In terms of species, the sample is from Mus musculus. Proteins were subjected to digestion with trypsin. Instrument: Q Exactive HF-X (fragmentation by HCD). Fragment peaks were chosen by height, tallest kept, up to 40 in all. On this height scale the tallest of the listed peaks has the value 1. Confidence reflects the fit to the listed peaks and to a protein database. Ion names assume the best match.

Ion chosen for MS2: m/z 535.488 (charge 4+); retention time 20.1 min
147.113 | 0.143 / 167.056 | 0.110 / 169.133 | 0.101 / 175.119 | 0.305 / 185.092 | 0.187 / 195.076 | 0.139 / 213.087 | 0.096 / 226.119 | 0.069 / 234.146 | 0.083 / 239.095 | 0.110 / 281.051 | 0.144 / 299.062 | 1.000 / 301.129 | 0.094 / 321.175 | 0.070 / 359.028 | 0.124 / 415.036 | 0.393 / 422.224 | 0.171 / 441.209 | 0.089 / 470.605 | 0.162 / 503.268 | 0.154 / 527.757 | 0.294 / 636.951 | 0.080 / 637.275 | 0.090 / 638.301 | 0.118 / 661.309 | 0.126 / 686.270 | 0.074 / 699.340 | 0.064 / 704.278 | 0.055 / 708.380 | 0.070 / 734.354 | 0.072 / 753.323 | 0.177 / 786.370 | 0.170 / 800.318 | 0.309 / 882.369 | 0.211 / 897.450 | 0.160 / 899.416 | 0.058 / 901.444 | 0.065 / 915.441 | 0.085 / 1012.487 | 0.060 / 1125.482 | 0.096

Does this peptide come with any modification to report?
No, there is none to report.

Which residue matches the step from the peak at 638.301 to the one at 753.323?
A residue mass of 115.027, that of aspartate (D), matches the observed gap of 115.022.

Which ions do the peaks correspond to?
| m/z | ion |
|---|---|
| 147.113 | y1 |
| 234.146 | y2 |
| 321.175 | y3 |
| 422.224 | y4 |
| 638.301 | y6 |
| 753.323 | y7 |
| 882.369 | y8 |
| 1125.482 | y10 |
| 661.309 | y12++ |
| 441.209 | y12+++ |
| 636.951 | y17+++ |
| 704.278 | b6 |
| 213.087 | b2-H2O |
| 686.270 | b6-H2O |
| 800.318 | b7-H2O |

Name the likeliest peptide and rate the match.
- ETDSDRNPVDKEDTDTSSK	99%